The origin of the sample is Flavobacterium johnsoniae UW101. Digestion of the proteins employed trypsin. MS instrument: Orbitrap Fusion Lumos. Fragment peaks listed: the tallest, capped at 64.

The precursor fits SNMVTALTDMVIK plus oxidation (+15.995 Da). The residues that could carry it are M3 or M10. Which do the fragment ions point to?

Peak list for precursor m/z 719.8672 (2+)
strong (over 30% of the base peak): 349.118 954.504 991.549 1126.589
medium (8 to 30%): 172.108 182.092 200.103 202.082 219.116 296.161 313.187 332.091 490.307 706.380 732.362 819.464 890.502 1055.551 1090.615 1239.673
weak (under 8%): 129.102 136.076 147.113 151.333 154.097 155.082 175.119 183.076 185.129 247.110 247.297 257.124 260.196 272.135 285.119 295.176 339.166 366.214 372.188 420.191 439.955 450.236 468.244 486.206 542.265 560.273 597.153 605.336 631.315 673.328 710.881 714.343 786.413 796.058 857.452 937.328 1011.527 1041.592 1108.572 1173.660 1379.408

Localization to M3 is in line with b3 at 349.118, y8 at 890.502 and y9 at 991.549; localization to M10 is not. Site: M3. Peptide: SNM(ox)VTALTDMVIK.

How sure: 0.99
Interpreted peaks: 147.11 (y1 +K), 260.20 (y2 +I), 490.31 (y4 +MV), 605.34 (y5 +D), 706.38 (y6 +T), 819.46 (y7 +L), 890.50 (y8 +A), 991.55 (y9 +T), 1090.62 (y10 +V), 202.08 (b2 +SN), 349.12 (b3 +M(ox)), 129.10 (y1-H2O), 1173.66 (y11-CH4SO), 285.12 (b3-CH4SO), 332.09 (b3-NH3)